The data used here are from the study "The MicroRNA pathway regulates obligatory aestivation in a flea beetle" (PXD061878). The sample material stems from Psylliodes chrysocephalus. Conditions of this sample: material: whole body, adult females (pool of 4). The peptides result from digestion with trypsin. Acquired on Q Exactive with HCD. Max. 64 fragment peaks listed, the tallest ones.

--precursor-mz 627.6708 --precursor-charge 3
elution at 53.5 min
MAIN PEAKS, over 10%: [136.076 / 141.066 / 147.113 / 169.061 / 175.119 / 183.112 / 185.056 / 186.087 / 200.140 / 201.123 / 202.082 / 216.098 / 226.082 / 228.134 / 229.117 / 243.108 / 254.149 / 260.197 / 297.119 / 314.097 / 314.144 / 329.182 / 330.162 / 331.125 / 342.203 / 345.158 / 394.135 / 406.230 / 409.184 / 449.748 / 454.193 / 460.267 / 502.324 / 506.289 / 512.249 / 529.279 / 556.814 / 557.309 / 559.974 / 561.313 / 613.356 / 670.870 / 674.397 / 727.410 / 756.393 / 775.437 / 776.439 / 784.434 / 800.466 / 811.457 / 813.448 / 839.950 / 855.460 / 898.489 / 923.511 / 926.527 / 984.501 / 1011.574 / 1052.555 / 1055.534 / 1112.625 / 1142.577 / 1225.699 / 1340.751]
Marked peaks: 175.119 [y1 +R]; 460.267 [y3 +WV]; 561.313 [y4 +T]; 674.397 [y5 +I]; 811.457 [y6 +H]; 406.230 [y6^2+]; 898.489 [y7 +S]; 449.748 [y7^2+]; 1011.574 [y8 +I]; 506.289 [y8^2+]; 1112.625 [y9 +T]; 556.814 [y9^2+]; 1225.699 [y10 +L]; 613.356 [y10^2+]; 670.870 [y11^2+ +D]; 727.410 [y12^2+ +L]; 784.434 [y13^2+ +N]; 186.087 [b2 +AN]; 314.144 [b3 +Q]; 839.950 [y14-NH3^2+]; 169.061 [b2-NH3]; 297.119 [b3-NH3]; 200.140 [internal NL-CO]; 228.134 [internal NL]; 229.117 [internal LD]; 243.108 [internal NQ]; 342.203 [internal LDL]
Suggested sequence: ANQNLDLTISHITWVR [near certain, 99%]
Calculated monoisotopic mass: 1879.9904 Da
Mass error: +0.1 ppm
Matched intensity: 47%
Bond coverage: 13 of 15
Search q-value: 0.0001
From protein: Peroxidase (PSYICH_LOCUS11006, A0A9P0GCZ4)
Protein's organism: Psylliodes chrysocephalus
Measured neutral mass: 1879.991 Da
Order not shown by the fragments: A1-N2, W14-V15
Another precursor seems to contribute: LSAEVAFYLDK, charge 2, m/z 628.33; its peaks: 147.113 [y1]; 201.123 [b2]; 756.393 [y6]; 855.460 [y7]; 984.501 [y8]; 1055.534 [y9]; 1142.577 [y10]